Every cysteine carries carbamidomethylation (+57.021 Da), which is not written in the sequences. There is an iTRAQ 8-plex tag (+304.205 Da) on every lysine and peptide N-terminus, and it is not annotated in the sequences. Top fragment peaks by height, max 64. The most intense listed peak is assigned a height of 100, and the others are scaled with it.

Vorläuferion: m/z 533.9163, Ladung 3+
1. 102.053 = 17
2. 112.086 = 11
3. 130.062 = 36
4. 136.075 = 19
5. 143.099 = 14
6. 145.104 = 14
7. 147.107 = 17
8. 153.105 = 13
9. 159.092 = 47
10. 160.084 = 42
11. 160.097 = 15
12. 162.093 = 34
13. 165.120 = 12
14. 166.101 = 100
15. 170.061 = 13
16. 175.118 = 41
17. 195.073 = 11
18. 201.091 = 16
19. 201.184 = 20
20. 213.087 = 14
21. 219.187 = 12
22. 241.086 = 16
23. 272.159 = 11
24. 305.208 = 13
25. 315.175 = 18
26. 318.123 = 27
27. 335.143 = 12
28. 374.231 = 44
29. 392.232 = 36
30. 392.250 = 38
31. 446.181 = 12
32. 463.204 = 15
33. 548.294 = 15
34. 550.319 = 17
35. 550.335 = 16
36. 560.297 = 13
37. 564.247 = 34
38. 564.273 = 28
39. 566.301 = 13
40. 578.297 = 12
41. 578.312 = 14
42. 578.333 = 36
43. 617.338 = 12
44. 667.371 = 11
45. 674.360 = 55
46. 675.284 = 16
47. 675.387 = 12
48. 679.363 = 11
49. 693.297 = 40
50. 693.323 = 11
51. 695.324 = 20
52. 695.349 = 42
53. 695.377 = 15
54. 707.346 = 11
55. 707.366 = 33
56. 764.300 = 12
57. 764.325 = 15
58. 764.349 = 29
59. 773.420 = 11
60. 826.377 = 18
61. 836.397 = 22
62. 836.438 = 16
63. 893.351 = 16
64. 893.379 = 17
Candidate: SWEEAETQCR (firm)
Chemical formula: C59[13C]7H102N19[15N]O24S
Calculated mass: 1598.7302 Da
Precursor error: -1.9 ppm
Bond coverage: 9 of 9
Taxon: Felis catus
Residues the ladder does not order: none
Explained peaks: 159.092 = W immonium, 175.118 = y1, 693.297 = y5, 392.250 = b1, 578.333 = b2, 564.247 = y4, 707.366 = b3, 318.123 = y2-NH3, 836.397 = b4, 102.053 = E immonium, 893.379 = y7, 550.335 = a2, 675.284 = y5-H2O, 160.097 = W immonium isotope, 764.325 = y6, 463.204 = y3, 446.181 = y3-NH3, 335.143 = y2, 112.086 = R-NH3 immonium, 679.363 = a3

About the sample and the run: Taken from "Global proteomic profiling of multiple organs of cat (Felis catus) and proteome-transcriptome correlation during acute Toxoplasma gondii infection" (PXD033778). Source species: Felis catus. Experimental condition: time: 7 days post-infection. Protease: trypsin. Note that the instrument was TripleTOF 5600.